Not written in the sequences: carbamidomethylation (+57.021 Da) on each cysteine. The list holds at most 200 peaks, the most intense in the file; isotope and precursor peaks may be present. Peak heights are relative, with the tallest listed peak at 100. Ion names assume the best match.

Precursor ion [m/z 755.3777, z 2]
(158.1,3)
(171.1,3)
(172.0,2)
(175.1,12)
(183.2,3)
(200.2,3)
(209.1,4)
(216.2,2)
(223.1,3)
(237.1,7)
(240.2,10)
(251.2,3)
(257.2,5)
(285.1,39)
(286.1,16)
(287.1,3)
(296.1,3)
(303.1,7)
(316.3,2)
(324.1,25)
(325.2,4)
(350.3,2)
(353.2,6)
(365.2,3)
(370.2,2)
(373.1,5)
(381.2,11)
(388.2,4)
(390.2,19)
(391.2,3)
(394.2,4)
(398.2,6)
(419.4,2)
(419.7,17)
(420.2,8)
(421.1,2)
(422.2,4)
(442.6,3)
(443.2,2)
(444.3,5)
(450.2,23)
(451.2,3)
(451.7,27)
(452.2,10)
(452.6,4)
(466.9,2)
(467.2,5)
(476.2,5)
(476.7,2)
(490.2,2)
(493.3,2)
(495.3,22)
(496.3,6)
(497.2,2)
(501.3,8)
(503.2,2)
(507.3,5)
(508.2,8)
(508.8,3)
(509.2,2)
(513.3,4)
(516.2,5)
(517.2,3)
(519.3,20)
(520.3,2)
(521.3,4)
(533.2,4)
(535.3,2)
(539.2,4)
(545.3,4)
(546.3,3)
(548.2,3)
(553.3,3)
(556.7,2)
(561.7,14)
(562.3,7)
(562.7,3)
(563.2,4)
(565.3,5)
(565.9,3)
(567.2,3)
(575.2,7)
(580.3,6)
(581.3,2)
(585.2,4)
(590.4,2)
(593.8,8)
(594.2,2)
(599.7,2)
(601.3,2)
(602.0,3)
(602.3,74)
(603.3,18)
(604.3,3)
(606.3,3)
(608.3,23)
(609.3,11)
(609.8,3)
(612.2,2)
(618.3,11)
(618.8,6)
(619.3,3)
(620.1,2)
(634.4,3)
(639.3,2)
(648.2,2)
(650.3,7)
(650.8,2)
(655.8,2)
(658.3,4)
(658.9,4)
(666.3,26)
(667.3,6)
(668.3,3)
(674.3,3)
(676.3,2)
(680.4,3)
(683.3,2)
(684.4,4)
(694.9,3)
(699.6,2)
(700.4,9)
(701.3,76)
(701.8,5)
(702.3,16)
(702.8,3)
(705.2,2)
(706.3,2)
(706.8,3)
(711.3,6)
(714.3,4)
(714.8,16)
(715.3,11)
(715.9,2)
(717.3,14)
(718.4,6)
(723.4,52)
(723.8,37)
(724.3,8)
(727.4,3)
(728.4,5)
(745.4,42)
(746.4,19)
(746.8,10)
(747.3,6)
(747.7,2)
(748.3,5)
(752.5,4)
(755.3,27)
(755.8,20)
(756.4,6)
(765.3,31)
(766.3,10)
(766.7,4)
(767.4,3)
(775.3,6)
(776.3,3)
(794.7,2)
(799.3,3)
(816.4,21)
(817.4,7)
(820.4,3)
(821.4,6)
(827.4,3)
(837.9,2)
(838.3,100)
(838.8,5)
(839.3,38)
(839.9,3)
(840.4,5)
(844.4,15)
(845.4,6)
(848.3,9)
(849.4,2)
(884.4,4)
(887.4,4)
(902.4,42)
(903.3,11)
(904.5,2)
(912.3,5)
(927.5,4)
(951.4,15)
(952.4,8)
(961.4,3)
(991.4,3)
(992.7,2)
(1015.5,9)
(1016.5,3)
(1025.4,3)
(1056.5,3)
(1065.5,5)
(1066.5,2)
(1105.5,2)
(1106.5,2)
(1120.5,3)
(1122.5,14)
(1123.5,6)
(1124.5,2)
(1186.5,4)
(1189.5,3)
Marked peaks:
mz,ion
902.4,y7
745.4,b7
285.1,y2-H2O
765.3,y6
451.7,y7²⁺
666.3,y5
324.1,b3
608.3,b6
495.3,b5
816.4,a8
519.3,y4
390.2,y3
844.4,b8
717.3,a7
175.1,y1
903.3,y7 iso1
609.3,b6 iso1
381.2,b4
766.3,y6 iso1
1015.5,y8
501.3,y4-H2O
508.2,y8²⁺
303.1,y2
845.4,b8 iso1
353.2,a4
667.3,y5 iso1
496.3,b5 iso1
467.2,a5
728.4,b7-NH3
884.4,y7-H2O
827.4,b8-NH3
391.2,y3 iso1
991.4,b9
1189.5,b11-H2O
1120.5,b10
727.4,b7-H2O
1016.5,y8 iso1
520.3,y4 iso1
Candidate sequences:
* [Gln->pyro-Glu]-QVLGNIHVM[Oxidation]ESQR - very strong
PTMs: cyclisation to pyroglutamate on the N-terminus and oxidation on M9; Calculated monoisotopic mass: 1508.7406 Da; Precursor mass error: +0.2 ppm; Matched intensity: 31%; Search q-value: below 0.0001; Species: Trichodesmium erythraeum; Observed mass: 1508.741 Da; Order taken from the database: Q1-L3

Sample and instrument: Derived from Trichodesmium erythraeum IMS101. Recorded for this sample: strain: IMS101. Protease for the digest: trypsin. The mass spectrometer used for acquisition was Orbitrap Fusion. Fragment m/z values are accurate only to about 0.5.